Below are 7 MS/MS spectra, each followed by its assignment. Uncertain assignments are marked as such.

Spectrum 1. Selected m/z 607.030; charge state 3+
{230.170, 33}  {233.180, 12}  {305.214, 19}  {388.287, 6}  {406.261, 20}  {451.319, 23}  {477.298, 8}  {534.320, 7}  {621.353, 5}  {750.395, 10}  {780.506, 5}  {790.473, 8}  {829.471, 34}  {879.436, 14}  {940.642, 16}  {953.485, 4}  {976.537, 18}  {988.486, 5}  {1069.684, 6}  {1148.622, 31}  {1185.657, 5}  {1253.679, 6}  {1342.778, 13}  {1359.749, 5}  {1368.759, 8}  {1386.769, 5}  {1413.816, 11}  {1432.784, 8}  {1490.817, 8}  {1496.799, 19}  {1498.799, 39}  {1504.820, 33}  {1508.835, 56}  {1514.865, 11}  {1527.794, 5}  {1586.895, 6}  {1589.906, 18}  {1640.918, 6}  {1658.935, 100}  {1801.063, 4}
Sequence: [+304.2071]-TAGSEEGK[+304.2071]K[+304.2071]
Estimated probability: 99%
Could also be: n/a
Matched intensity: 25%; Source protein: Quinone oxidoreductase (Cryz, P47199); Neutral mass: 1818.068 Da
Peaks accounted for:
| m/z | ion |
|---|---|
| 451.319 | y1 |
| 406.261 | b1 |
| 305.214 | tag ion |
| 940.642 | y3 |
| 879.436 | b6 |
| 1342.778 | y7 |
| 1413.816 | y8 |
| 750.395 | b5 |
| 1368.759 | b8 |
| 477.298 | b2 |
| 534.320 | b3 |
| 1069.684 | y4 |
| 621.353 | b4 |

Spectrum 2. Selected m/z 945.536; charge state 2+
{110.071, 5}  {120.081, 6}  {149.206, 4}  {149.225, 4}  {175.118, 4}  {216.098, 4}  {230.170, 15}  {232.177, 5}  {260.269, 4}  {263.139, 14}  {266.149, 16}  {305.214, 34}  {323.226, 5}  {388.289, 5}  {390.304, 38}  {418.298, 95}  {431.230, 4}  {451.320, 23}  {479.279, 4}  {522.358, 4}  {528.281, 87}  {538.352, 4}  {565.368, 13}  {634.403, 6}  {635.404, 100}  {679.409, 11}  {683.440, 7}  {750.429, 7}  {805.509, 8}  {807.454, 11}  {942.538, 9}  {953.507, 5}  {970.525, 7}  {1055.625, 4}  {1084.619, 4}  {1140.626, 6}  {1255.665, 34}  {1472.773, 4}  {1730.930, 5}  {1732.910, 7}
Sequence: [+304.2071]-IFNTW[+3.9949]LGDPSK[+304.2071]
Estimated probability: 90%
Could also be: n/a
Matched intensity: 65%; Source protein: 4-aminobutyrate aminotransferase, mitochondrial (Abat, P61922); Neutral mass: 1889.057 Da
Peaks accounted for:
| m/z | ion |
|---|---|
| 635.404 | y3 |
| 418.298 | b1 |
| 390.304 | a1 |
| 1255.665 | b8 |
| 305.214 | tag ion |
| 451.320 | y1 |
| 565.368 | b2 |
| 679.409 | b3 |
| 807.454 | y5 |
| 942.538 | a5 |
| 750.429 | y4 |
| 970.525 | b5 |
| 1140.626 | b7 |
| 120.081 | imm F |
| 953.507 | b5-NH3 |
| 216.098 | int NT |
| 538.352 | y2 |
| 1472.773 | y10 |

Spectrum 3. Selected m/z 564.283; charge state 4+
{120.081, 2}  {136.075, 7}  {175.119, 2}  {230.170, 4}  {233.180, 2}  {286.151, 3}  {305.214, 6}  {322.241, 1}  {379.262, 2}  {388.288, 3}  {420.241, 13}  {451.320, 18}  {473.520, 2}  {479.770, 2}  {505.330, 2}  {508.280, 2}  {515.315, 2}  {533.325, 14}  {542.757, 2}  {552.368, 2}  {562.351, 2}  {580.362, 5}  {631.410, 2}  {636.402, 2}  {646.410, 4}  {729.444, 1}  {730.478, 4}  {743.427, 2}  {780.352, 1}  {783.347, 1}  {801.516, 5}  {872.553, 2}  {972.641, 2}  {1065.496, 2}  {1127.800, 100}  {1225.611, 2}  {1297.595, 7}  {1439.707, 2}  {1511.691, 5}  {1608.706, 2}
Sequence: [+304.2071]-DLLTAYYDVDYEK[+304.2071], carrying a calcium ion in place of two protons (+37.947 Da) at an undetermined site
Estimated probability: 90%
Could also be: n/a
Source protein: Protein disulfide-isomerase A3 (Pdia3, P27773); Neutral mass: 2253.103 Da
Peaks accounted for:
| m/z | ion |
|---|---|
| 451.320 | y1 |
| 533.325 | b2 |
| 420.241 | b1 |
| 1297.595 | b8 |
| 136.075 | imm Y |
| 305.214 | tag ion |
| 580.362 | y2 |
| 1511.691 | b10 |
| 646.410 | b3 |
| 515.315 | b2-H2O |
| 743.427 | y3 |
| 1608.706 | y10 |
| 505.330 | a2 |
| 562.351 | y2-H2O |
| 729.444 | b4-H2O |

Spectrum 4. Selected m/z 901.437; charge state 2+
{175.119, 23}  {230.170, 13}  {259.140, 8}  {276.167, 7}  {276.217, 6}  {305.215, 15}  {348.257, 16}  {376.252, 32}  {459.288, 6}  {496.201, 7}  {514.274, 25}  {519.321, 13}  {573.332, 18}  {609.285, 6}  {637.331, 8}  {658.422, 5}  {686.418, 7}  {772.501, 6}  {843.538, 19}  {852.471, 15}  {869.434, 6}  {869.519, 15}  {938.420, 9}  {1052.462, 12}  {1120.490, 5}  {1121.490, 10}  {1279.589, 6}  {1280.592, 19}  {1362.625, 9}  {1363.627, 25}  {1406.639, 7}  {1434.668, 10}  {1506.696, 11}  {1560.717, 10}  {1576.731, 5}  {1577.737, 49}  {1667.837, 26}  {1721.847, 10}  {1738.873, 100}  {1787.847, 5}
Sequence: [+304.2071]-AM[+15.9949]NINGGNTLAC[+45.9877]TR
Estimated probability: 90%
Could also be: n/a
Source protein: Succinate dehydrogenase [ubiquinone] iron-sulfur subunit, mitochondrial (Sdhb, Q9CQA3); Neutral mass: 1800.859 Da
Peaks accounted for:
| m/z | ion |
|---|---|
| 376.252 | b1 |
| 175.119 | y1 |
| 573.332 | b3-CH4SO |
| 348.257 | a1 |
| 305.215 | tag ion |
| 1052.462 | y10 |
| 938.420 | y9 |
| 1362.625 | y13-CH4SO |
| 259.140 | y2-NH3 |
| 637.331 | b3 |
| 496.201 | y4 |
| 276.167 | y2 |
| 686.418 | b4-CH4SO |
| 1279.589 | y12 |
| 459.288 | b2-CH4SO |
| 869.434 | precursor-CH4SO²⁺ |
| 609.285 | y5 |

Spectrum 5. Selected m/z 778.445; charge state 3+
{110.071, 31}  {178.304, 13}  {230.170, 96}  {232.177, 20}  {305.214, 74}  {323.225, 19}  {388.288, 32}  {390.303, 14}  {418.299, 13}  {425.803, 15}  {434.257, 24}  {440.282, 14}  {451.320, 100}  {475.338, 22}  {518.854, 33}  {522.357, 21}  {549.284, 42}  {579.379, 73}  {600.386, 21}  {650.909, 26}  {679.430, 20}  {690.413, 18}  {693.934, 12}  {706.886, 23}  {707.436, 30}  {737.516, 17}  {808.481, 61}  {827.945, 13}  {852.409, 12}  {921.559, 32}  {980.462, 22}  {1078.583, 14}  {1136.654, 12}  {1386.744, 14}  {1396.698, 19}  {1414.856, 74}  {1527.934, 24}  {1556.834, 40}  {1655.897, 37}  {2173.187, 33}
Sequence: [+304.2071]-EDTW[+15.9949]QK[+304.2071]LEVEK[+304.2071]
Estimated probability: 75%
Could also be: n/a
Neutral mass: 2332.313 Da
Peaks accounted for:
| m/z | ion |
|---|---|
| 451.320 | y1 |
| 305.214 | tag ion |
| 808.481 | y4 |
| 549.284 | b2 |
| 921.559 | y5 |
| 434.257 | b1 |
| 706.886 | b6²⁺ |
| 980.462 | b5 |
| 679.430 | y3 |
| 827.945 | b8²⁺ |
| 852.409 | b4 |

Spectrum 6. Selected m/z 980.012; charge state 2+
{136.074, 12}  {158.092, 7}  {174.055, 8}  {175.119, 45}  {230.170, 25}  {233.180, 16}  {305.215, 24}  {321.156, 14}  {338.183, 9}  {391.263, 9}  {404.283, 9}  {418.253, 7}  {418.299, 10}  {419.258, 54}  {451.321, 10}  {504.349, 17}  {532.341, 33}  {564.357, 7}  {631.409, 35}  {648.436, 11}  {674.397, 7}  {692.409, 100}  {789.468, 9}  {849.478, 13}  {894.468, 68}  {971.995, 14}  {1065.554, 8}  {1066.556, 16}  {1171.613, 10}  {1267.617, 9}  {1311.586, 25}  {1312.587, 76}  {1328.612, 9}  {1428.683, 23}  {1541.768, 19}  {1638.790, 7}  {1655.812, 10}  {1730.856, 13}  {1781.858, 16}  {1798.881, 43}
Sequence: [+304.2071]-NLVW[+31.9898]TDSDQLLYR
Estimated probability: 90%
Could also be: n/a
Matched intensity: 58%; Source protein: Large ribosomal subunit protein mL37 (Mrpl37, Q921S7); Neutral mass: 1958.009 Da
Peaks accounted for:
| m/z | ion |
|---|---|
| 692.409 | y5 |
| 894.468 | y7 |
| 419.258 | b1 |
| 175.119 | y1 |
| 631.409 | b3 |
| 532.341 | b2 |
| 1311.586 | y10-NH3 |
| 305.215 | tag ion |
| 504.349 | a2 |
| 321.156 | y2-NH3 |
| 849.478 | b4 |
| 136.074 | imm Y |
| 338.183 | y2 |
| 391.263 | a1 |
| 1328.612 | y10 |
| 1267.617 | b8 |
| 1065.554 | b6 |
| 564.357 | y4 |
| 158.092 | y1-NH3 |

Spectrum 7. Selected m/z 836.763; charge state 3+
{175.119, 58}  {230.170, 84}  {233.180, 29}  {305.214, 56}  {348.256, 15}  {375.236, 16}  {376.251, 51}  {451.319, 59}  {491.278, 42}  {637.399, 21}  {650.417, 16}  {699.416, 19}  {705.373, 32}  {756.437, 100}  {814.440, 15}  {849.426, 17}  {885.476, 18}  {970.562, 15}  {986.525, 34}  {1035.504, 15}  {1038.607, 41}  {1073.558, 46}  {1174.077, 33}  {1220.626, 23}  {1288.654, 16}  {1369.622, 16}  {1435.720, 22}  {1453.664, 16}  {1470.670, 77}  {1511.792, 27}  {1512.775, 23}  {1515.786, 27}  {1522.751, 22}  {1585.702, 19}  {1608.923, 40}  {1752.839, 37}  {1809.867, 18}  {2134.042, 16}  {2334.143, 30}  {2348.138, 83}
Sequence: [+304.2071]-ADK[+304.2071]DTC[+45.9877]FSTEGPNLVTR
Estimated probability: 90%
Could also be: n/a
Source protein: Albumin (Alb, P07724); Neutral mass: 2507.267 Da
Peaks accounted for:
| m/z | ion |
|---|---|
| 756.437 | y7 |
| 1470.670 | y13 |
| 175.119 | y1 |
| 305.214 | tag ion |
| 376.251 | b1 |
| 1073.558 | y10 |
| 491.278 | b2 |
| 1038.607 | b4 |
| 1752.839 | b10 |
| 986.525 | y9 |
| 2334.143 | b16 |
| 1220.626 | y11 |
| 1522.751 | b8 |
| 1435.720 | b7 |
| 699.416 | y6 |
| 1585.702 | y14 |
| 885.476 | y8 |
| 1809.867 | b11 |
| 1288.654 | b6 |
| 2134.042 | b14 |
| 1369.622 | y12 |
| 375.236 | y3 |
| 348.256 | a1 |

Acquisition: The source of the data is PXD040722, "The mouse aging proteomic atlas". Sample source (organism): Mus musculus. Digest: trypsin. Measured on Orbitrap Fusion Lumos.